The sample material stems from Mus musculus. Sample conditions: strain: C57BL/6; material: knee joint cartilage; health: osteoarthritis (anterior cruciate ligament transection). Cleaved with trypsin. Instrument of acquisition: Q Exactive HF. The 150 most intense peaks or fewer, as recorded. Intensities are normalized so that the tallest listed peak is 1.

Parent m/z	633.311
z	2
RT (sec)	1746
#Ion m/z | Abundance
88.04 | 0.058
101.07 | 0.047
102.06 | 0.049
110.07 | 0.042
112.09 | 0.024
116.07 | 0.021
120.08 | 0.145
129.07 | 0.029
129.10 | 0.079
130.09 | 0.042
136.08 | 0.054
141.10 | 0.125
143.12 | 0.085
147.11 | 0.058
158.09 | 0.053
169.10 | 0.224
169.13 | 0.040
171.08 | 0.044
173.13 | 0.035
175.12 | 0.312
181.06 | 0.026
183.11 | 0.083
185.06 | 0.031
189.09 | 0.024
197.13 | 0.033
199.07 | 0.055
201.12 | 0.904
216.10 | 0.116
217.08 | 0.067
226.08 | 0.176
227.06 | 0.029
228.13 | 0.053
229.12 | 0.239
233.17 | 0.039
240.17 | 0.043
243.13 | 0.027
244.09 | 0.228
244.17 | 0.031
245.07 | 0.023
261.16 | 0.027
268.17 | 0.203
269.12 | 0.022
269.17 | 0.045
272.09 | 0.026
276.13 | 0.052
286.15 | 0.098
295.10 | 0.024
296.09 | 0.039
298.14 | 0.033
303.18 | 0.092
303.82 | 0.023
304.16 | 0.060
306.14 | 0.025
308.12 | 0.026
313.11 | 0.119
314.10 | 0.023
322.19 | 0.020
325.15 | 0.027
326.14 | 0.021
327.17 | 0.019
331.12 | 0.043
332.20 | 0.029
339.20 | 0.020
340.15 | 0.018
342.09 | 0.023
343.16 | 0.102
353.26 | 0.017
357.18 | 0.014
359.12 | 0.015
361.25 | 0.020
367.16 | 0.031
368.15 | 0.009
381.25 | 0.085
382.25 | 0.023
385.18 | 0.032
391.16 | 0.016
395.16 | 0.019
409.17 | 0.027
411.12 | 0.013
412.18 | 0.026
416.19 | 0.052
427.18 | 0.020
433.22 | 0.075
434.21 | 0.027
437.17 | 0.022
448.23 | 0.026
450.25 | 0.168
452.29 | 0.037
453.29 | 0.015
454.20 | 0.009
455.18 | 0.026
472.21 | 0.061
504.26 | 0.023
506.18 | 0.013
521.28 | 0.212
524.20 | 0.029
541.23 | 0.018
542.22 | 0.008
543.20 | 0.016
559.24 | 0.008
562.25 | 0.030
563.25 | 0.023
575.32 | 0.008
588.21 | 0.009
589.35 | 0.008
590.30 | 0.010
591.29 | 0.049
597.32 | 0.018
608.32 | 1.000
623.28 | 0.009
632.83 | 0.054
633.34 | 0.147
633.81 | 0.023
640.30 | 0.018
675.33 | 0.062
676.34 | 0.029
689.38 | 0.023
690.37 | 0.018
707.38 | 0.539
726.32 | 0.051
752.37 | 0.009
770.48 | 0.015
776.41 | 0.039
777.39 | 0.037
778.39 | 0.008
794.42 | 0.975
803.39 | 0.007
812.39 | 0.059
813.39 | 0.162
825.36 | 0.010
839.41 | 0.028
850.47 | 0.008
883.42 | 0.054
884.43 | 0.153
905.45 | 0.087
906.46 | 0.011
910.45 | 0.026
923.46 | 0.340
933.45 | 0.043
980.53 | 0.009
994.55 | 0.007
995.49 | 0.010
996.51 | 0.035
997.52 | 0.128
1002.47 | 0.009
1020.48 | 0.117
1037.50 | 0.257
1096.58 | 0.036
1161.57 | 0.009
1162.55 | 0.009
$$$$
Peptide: DLNESVSAFQR - 99%
Modifications: none | Calculated mass: 1264.6048 Da | Matched intensity: 65% | Cleavages seen: 9 of 10 | Protein match: V-type proton ATPase subunit a (Tcirg1, Q91W06) | Taxon: Mus musculus
Peaks accounted for: y1 at 175.12, y2 at 303.18, y3 at 450.25, y4 at 521.28, y5 at 608.32, y6 at 707.38, y7 at 794.42, y8 at 923.46, y9 at 1037.50, b2 at 229.12, b3 at 343.16, b4 at 472.21, b5 at 559.24, y1-NH3 at 158.09, y2-NH3 at 286.15, y3-NH3 at 433.22, y4-NH3 at 504.26, y5-NH3 at 591.29, y6-H2O at 689.38, y7-H2O at 776.41, y7-NH3 at 777.39, y8-H2O at 905.45, y9-NH3 at 1020.48, b3-H2O at 325.15, b3-NH3 at 326.14, b4-H2O at 454.20, b4-NH3 at 455.18, b5-H2O at 541.23, b6-H2O at 640.30, a1 at 88.04, a2 at 201.12, ES-CO internal at 189.09, ES-H2O internal at 199.07, NE-CO internal at 216.10, ES internal at 217.08, NE-H2O internal at 226.08, LN internal at 228.13, NE internal at 244.09, FQ internal at 276.13, SAF internal at 306.14, NES-H2O internal at 313.11, NES internal at 331.12, LNE internal at 357.18, Q immonium at 101.07, E immonium at 102.06, R-NH3 immonium at 112.09, F immonium at 120.08, y8-H2O iso1 at 906.46